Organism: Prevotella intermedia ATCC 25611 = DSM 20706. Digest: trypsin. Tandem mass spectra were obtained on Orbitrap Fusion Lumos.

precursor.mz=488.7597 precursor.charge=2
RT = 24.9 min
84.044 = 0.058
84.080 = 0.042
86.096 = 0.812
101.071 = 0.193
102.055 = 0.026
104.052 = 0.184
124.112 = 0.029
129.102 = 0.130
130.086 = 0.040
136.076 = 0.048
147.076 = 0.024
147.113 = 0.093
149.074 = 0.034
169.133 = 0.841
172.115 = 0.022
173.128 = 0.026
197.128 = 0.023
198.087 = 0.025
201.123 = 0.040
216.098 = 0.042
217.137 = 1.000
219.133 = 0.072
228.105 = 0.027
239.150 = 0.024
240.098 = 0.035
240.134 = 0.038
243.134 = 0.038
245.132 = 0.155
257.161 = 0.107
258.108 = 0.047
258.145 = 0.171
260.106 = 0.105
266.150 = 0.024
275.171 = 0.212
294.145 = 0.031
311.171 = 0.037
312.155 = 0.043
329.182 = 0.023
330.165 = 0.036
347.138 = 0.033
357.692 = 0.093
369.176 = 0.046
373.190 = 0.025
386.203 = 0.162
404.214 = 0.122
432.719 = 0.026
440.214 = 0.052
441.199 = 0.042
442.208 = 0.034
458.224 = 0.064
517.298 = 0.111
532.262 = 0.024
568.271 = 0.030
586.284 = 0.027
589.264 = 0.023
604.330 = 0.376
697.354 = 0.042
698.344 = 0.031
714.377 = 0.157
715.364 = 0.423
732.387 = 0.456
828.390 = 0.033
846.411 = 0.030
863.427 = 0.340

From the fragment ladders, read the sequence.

Precursor neutral mass is 975.505 Da (m/z 488.7597, charge state 2+).

The y ions, taken from the C-terminus, build up from water plus a proton (19.018):
y1 147.113: +128.095 = K
y2 275.171: +128.058 = Q
y3 404.214: +129.043 = E
y4 517.298: +113.084 = L/I
y5 604.330: +87.032 = S
y6 732.387: +128.057 = Q
y7 863.427: +131.040 = M
How far from the last y ion to MH+? 113.09 = L/I

b series, read from the N-terminus, starting from a proton (1.007):
b2 245.132: +244.125 = a gap consistent with F + P, or L/I + M
b3 373.190: +128.058 = Q

The matched peptide reads IMQSLEQK and has a calculated mass of 975.506 Da. Telling L from I takes more than these masses.

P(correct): 0.99
Ion assignments: a2 = 217.137 | imm(L/I) = 86.096 | y6 = 732.387 | y6-NH3 = 715.364 | y5 = 604.330 | y7 = 863.427 | y2 = 275.171 | imm(Q) = 101.071 | imm(M) = 104.052 | y2-NH3 = 258.145 | y3-H2O = 386.203 | y6-H2O = 714.377 | b2 = 245.132 | y1-H2O = 129.102 | y3 = 404.214 | y4 = 517.298 | y2-H2O = 257.161 | int(MQ) = 260.106 | y6-H2O++ = 357.692 | y1 = 147.113 | int(QSLE) = 458.224 | imm(E-H2O) = 84.044 | int(EQ) = 258.108 | int(SLE-H2O) = 312.155 | imm(K-NH3) = 84.080 | int(QS) = 216.098 | int(SL) = 201.123 | y1-NH3 = 130.086 | int(LE) = 243.134 | int(QSL-H2O) = 311.171 | int(SLE) = 330.165 | int(EQ-H2O) = 240.098 | b4-H2O = 442.208 | int(MQS) = 347.138 | int(SL-CO) = 173.128 | imm(E) = 102.055 | b3 = 373.190 | int(QS-H2O) = 198.087 | int(QSL) = 329.182